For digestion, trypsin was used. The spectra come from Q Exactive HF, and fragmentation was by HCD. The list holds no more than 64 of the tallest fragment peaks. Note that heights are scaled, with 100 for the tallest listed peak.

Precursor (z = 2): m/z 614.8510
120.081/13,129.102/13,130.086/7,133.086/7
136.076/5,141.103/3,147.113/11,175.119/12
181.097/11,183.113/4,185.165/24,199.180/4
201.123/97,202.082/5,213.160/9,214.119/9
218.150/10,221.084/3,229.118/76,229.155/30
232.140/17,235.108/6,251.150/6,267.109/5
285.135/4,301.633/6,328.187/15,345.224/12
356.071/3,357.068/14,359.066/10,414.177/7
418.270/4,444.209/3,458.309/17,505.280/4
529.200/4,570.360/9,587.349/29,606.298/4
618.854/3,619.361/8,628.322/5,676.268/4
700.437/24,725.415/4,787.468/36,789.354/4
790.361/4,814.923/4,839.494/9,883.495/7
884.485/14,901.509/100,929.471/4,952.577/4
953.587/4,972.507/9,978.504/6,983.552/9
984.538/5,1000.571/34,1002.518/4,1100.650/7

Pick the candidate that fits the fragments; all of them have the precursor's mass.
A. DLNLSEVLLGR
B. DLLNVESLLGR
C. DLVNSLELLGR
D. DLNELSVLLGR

Candidate C. A count of matched b and y ions gives 7 for A, 7 for B, 11 for C and 7 for D.

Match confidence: 0.99
Assignments: 175.119 y1 | 232.140 y2 | 345.224 y3 | 458.309 y4 | 587.349 y5 | 700.437 y6 | 787.468 y7 | 901.509 y8 | 1000.571 y9 | 229.118 b2 | 328.187 b3 | 883.495 y8-H2O | 983.552 y9-NH3 | 201.123 a2 | 185.165 LV-CO internal | 202.082 NS internal | 213.160 LV internal | 214.119 VN internal | 444.209 NSLE internal